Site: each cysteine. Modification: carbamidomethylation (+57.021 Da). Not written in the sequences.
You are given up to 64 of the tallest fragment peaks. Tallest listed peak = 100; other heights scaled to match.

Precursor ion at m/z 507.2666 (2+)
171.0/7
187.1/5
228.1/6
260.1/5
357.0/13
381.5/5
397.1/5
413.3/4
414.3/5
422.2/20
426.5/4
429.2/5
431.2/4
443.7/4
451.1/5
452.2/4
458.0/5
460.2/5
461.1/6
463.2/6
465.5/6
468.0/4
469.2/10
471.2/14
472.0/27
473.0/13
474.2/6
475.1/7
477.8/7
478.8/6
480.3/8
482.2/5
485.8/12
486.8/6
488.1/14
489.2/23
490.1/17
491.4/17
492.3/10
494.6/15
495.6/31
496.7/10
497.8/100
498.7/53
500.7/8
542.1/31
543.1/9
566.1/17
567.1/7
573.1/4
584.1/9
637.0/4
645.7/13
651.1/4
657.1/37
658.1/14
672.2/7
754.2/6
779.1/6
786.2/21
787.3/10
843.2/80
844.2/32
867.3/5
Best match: GLGEDPANLK (confidence 0.99)
Mods: none
Mass error: -0.3 ppm
Backbone bonds with an ion: 6 of 9
Specificity: one end was not made by the enzyme
Explained peaks: 260.1 [y2 +LK], 542.1 [y5 +PAN], 657.1 [y6 +D], 786.2 [y7 +E], 843.2 [y8 +G], 422.2 [y8²⁺], 171.0 [b2 +GL], 228.1 [b3 +G], 357.0 [b4 +E], 472.0 [b5 +D], 754.2 [b8 +PAN], 867.3 [b9 +L], 497.8 [precursor-H2O²⁺], 543.1 [y5 13C], 658.1 [y6 13C], 787.3 [y7 13C], 844.2 [y8 13C]

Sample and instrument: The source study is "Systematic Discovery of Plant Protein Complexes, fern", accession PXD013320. Origin (species): Ceratopteris richardii. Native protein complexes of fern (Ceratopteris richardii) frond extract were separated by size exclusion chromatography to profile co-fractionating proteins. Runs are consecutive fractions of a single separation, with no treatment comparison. The sample: run type: fraction series; material: frond extract; extract: native extract, size exclusion chromatography. Proteins were proteolysed with trypsin. MS/MS acquired on Orbitrap Fusion. Fragment tolerance: 0.5 m/z.